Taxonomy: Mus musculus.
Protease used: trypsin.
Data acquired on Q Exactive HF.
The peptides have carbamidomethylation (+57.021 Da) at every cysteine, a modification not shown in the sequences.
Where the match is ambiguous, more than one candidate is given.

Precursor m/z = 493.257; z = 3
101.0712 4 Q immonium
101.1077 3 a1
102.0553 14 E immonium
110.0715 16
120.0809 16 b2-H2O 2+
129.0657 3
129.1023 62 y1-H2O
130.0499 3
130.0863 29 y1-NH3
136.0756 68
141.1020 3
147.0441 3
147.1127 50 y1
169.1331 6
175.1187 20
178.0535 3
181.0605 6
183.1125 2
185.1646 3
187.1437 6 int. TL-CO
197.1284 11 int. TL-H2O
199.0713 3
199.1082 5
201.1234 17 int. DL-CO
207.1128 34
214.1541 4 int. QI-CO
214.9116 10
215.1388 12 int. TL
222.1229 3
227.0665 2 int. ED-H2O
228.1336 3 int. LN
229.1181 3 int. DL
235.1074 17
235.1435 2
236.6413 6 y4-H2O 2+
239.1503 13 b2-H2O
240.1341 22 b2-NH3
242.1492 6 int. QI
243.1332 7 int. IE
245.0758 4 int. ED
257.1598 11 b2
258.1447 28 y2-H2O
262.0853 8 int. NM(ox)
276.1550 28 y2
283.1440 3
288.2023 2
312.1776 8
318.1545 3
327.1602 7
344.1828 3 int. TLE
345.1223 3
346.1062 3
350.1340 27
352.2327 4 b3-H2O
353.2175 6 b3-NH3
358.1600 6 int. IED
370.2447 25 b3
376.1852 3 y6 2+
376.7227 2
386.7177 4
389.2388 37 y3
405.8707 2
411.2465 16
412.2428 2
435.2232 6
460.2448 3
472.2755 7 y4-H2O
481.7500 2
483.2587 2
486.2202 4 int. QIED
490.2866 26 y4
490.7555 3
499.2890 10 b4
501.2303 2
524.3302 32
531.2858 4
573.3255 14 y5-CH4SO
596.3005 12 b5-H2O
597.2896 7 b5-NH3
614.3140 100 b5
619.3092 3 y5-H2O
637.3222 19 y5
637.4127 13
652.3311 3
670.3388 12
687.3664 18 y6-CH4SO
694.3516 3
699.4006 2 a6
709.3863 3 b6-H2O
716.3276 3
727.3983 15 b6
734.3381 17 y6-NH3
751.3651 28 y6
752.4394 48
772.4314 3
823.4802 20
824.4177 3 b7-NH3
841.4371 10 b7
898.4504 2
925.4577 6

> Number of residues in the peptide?
It contains 12 residues.

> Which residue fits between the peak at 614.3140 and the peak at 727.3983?
The distance between the peaks is 113.0843, which fits the residue mass of leucine or isoleucine (L/I), 113.0841.

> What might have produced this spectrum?
* KQIEDLNM(ox)TLEK | firm

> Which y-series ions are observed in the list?
y1, y2, y3, y4, y5 and y6.

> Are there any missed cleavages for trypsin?
1 skipped, after K1.

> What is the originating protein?
Cytospin-A (Specc1l, Q2KN98), residues 661 to 672.